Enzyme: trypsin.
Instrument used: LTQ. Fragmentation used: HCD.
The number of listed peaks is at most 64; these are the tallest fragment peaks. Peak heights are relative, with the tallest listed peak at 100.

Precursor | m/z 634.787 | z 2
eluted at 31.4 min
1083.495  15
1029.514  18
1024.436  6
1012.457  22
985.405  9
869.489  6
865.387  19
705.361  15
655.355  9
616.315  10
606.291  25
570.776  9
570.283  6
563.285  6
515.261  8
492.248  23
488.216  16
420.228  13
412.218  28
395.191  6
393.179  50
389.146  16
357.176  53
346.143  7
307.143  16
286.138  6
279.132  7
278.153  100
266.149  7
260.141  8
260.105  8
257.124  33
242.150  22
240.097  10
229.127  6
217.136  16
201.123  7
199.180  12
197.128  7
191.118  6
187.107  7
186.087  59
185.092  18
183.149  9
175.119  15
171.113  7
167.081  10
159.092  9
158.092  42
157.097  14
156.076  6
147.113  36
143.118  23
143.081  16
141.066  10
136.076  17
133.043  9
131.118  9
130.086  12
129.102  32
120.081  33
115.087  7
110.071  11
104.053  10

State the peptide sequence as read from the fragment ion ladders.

Charge 2+ and m/z 634.787 put the neutral mass of the precursor at 1267.559 Da.

y series from the C-terminal end, starting value H2O + H+ (19.018):
y1 147.113: +128.095 = K
y2 307.143: +160.030 = C(+57.02)
y3 420.228: +113.085 = L/I
y? 606.291: +186.063 = a gap that may be W, or A + D, or E + G (this step gives no order)
y? 705.361: +99.070 = V
y? 865.387: +160.026 = C(+57.02)
y? 1012.457: +147.070 = F
y? 1083.495: +71.038 = A
Going from the last y ion to the whole peptide (MH+): 185.07 = a gap that may be A + N, or G + Q (this step gives no order)

b series from the N-terminal end, starting value H+ (1.007):
b2 186.087: +185.080 = a gap that may be A + N, or G + Q (this step gives no order)
b3 257.124: +71.037 = A

Partial sequence: <gap 185.080>AFC[Carbamidomethyl]V<gap 186.063>LC[Carbamidomethyl]K. L stands for leucine or isoleucine, which have the same mass.

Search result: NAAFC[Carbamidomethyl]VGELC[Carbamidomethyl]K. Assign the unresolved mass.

The gap of 185.080 is NA, calculated 185.080.
The gap of 186.063 is GE, calculated 186.064.
Peptide mass: 1267.569 Da (calculated).

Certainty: strong, 90%
Fragment ions: 120.08 immonium F | 129.10 y1-H2O+ | 130.09 y1-NH3+ | 133.04 immonium C(cam) | 147.11 y1+ | 158.09 a2+ | 186.09 b2+ | 229.13 a3+ | 240.10 b3-NH3+ | 257.12 b3+ | 286.14 int VGE | 307.14 y2+ | 420.23 y3+ | 606.29 y5+ | 705.36 y6+ | 865.39 y7+ | 1012.46 y8+ | 1083.50 y9+